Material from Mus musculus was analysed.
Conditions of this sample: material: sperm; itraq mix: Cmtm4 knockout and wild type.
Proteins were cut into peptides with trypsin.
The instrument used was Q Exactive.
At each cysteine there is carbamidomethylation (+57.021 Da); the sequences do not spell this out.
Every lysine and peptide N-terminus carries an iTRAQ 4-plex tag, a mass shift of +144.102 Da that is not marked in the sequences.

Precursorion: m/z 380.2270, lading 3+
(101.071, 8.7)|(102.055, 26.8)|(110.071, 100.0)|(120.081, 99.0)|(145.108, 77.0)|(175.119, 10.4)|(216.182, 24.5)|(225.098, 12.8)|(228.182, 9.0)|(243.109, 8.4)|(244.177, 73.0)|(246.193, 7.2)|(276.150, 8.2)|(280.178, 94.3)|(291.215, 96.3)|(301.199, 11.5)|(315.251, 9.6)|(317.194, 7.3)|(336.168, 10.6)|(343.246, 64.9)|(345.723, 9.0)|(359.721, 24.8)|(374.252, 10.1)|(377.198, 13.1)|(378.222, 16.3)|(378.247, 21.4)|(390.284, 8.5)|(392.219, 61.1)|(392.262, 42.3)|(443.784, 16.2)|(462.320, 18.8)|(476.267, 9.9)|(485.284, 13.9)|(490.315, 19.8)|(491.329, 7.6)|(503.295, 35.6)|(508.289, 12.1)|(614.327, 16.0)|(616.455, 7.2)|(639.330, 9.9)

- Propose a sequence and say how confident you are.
  VVFEQTK (98%)

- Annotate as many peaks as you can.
  F immonium	120.08
y1	291.22
tag ion	145.11
b1	244.18
b2	343.25
y2	392.26
y3-NH3	503.30
E immonium	102.06
a1	216.18
b3	490.32
a3	462.32
y2-H2O	374.25
a2	315.25
Q immonium	101.07